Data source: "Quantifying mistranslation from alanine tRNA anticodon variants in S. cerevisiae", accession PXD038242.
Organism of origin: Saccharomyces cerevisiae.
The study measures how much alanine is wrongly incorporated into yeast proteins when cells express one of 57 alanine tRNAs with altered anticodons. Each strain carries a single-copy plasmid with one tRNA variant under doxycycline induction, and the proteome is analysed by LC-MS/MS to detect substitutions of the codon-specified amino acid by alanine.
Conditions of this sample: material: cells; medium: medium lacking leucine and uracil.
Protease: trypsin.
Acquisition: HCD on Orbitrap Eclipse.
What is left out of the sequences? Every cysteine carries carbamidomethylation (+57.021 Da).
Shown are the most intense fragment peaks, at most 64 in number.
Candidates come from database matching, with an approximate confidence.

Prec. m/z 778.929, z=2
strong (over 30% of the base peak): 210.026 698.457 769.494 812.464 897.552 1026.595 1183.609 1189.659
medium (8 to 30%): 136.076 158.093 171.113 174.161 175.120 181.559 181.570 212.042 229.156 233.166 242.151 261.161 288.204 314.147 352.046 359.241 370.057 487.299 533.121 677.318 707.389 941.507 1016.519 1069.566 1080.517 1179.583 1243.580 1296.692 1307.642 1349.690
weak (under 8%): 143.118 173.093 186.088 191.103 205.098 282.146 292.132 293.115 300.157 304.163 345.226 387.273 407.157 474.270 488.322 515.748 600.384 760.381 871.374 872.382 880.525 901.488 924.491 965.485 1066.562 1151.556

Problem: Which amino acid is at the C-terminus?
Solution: Arginine, i.e. R.

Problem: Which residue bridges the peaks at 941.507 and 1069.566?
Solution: The gap equals 128.059 and corresponds to glutamine (Q), which has a residue mass of 128.059.

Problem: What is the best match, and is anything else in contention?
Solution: FLINQEPQLEK(ac)R
Conf.: 99%
Also possible: none close

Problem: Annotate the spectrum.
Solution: y1 (175.120), y2 (345.226), y3 (474.270), y6 (812.464), y7 (941.507), y8 (1069.566), y9 (1183.609), y10 (1296.692), b2 (261.161), y1-NH3 (158.093), b9-NH3 (1066.562), a2 (233.166), immonium K(ac) (143.118)